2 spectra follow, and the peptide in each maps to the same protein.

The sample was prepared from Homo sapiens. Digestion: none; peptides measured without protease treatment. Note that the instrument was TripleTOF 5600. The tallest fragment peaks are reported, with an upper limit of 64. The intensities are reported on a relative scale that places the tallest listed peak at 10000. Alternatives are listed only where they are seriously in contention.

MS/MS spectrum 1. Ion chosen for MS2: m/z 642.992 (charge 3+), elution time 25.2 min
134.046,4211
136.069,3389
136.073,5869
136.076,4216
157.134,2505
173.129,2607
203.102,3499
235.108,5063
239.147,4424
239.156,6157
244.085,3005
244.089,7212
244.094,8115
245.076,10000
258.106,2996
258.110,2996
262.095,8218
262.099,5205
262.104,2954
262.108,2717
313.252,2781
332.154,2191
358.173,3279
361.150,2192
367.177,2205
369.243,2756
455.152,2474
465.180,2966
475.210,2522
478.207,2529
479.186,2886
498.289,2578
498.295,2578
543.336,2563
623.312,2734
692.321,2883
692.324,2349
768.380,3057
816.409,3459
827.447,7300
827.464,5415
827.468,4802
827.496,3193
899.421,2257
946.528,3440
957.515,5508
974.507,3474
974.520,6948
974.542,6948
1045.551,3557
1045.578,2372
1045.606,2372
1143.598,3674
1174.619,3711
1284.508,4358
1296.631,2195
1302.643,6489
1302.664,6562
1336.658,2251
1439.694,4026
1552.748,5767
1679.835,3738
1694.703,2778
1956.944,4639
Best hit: LAAKNLTDFAEQYSIQD
Est. probability: 99%
Matched peaks: 245.08 -> y2-17 | 244.09 -> y2-18 | 974.52 -> b9 | 1302.66 -> b12 | 1552.75 -> b14 | 957.52 -> b9-17 | 827.46 -> b8 | 136.08 -> imm(Y) | 134.05 -> y1 | 1174.62 -> b11 | 768.38 -> b14-17^2 | 262.10 -> y2 | 498.30 -> b5 | 157.13 -> a2 | 1045.58 -> b10

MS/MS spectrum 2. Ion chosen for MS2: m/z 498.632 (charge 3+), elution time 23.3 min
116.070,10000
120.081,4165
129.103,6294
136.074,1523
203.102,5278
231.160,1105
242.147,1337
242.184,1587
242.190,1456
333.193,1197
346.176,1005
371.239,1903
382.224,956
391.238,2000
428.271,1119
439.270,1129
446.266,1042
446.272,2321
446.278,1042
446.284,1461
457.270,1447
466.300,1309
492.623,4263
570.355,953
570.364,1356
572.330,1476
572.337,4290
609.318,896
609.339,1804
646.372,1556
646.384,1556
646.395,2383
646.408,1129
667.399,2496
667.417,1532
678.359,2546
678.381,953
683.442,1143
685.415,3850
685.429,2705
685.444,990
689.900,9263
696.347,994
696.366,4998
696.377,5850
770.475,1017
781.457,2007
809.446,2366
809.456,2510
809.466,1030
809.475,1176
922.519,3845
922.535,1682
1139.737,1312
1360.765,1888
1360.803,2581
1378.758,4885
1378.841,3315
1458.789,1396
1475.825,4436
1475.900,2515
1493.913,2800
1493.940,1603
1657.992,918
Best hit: FGKLYSILKIQSP
Est. probability: 99%
Matched peaks: 116.07 -> y1 | 689.90 -> b12^2 | 696.38 -> b6 | 203.10 -> y2 | 572.34 -> y5 | 492.62 -> precursor-18^3 | 120.08 -> imm(F) | 685.43 -> y6 | 1360.80 -> b12-18 | 678.36 -> b6-18 | 809.46 -> b7 | 646.40 -> b11^2 | 781.46 -> a7 | 391.24 -> y7-17^2 | 609.34 -> b5 | 922.54 -> b8 | 242.18 -> int KL | 667.42 -> y6-18 | 136.07 -> imm(Y) | 333.19 -> b3 | 428.27 -> b4-18 | 446.28 -> b4

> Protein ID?
Apolipoprotein B-100 (APOB, P04114).